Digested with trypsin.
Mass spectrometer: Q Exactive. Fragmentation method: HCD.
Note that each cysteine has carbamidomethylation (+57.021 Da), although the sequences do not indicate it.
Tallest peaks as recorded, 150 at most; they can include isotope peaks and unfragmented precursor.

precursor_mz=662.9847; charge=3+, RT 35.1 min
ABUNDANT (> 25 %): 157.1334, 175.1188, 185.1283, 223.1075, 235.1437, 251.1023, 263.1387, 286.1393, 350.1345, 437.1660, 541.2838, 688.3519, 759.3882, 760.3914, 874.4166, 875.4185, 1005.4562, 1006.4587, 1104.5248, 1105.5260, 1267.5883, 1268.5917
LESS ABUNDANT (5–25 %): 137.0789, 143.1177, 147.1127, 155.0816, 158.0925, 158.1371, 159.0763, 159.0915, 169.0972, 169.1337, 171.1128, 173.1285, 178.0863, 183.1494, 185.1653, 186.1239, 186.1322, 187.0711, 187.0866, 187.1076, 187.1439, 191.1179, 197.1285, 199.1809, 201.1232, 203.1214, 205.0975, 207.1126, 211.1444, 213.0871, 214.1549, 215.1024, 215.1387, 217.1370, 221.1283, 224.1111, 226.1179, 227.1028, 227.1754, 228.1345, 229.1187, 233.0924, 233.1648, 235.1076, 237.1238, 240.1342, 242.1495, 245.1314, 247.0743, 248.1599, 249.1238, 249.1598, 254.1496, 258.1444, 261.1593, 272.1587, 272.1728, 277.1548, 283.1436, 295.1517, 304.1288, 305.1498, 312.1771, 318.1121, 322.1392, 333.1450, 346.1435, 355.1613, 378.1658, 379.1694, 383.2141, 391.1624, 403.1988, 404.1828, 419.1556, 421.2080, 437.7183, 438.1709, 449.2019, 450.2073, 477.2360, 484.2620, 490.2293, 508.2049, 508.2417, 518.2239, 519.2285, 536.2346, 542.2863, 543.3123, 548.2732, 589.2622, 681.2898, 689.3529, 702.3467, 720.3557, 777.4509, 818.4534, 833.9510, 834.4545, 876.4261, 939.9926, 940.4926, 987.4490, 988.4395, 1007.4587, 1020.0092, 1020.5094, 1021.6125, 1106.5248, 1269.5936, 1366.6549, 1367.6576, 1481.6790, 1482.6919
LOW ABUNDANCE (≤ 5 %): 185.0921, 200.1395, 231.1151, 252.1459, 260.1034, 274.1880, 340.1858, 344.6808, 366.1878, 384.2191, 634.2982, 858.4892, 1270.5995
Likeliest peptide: LASYADVYVMDAFGTAHR [confident]
Chemical formula: C89H131N23O27S; Precursor mass error: +0.9 ppm; Backbone bonds with an ion: 15 of 17; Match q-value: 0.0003; Measured neutral mass: 1985.932 Da
Ion assignments:
| m/z | ion |
|---|---|
| 157.1334 | a2 |
| 158.0925 | y1-NH3 |
| 158.1371 | a2 13C |
| 159.0763 | AS internal |
| 175.1188 | y1 |
| 185.1283 | b2 |
| 186.1322 | b2 13C |
| 187.0711 | AD internal |
| 187.1076 | DV-CO internal |
| 203.1214 | VM-CO internal |
| 205.0975 | FG internal |
| 207.1126 | YA-CO internal |
| 215.1024 | DV internal |
| 223.1075 | SY-CO internal |
| 224.1111 | SY-CO internal 13C |
| 231.1151 | VM internal |
| 233.0924 | SY-H2O internal |
| 235.1076 | YA internal |
| 235.1437 | VY-CO internal |
| 247.0743 | MD internal |
| 251.1023 | SY internal |
| 254.1496 | b3-H2O |
| 263.1387 | VY internal |
| 272.1587 | b3 |
| 286.1393 | ADV internal |
| 295.1517 | y2-NH3 |
| 304.1288 | ASY-H2O internal |
| 312.1771 | y2 |
| 318.1121 | MDA internal |
| 322.1392 | ASY internal |
| 344.6808 | y6(2+) |
| 346.1435 | VMD internal |
| 350.1345 | YAD internal |
| 366.1878 | y3-NH3 |
| 378.1658 | DVY internal |
| 379.1694 | DVY internal 13C |
| 383.2141 | y3 |
| 384.2191 | y3 13C |
| 391.1624 | DAFG internal |
| 437.1660 | SYAD internal |
| 438.1709 | SYAD internal 13C |
| 449.2019 | YADV internal |
| 450.2073 | YADV internal 13C |
| 477.2360 | DVYV internal |
| 484.2620 | y4 |
| 541.2838 | y5 |
| 542.2863 | y5 13C |
| 634.2982 | y11(2+) |
| 688.3519 | y6 |
| 689.3529 | y6 13C |
| 702.3467 | b7-H2O |
| 720.3557 | b7 |
| 759.3882 | y7 |
| 760.3914 | y7 13C |
| 874.4166 | y8 |
| 875.4185 | y8 13C |
| 876.4261 | y8 13C2 |
| 987.4490 | y9-H2O |
| 1005.4562 | y9 |
| 1006.4587 | y9 13C |
| 1007.4587 | y9 13C2 |
| 1104.5248 | y10 |
| 1105.5260 | y10 13C |
| 1106.5248 | y10 13C2 |
| 1267.5883 | y11 |
| 1268.5917 | y11 13C |
| 1269.5936 | y11 13C2 |
| 1270.5995 | y11 13C3 |
| 1366.6549 | y12 |
| 1367.6576 | y12 13C |
| 1481.6790 | y13 |
| 1482.6919 | y13 13C |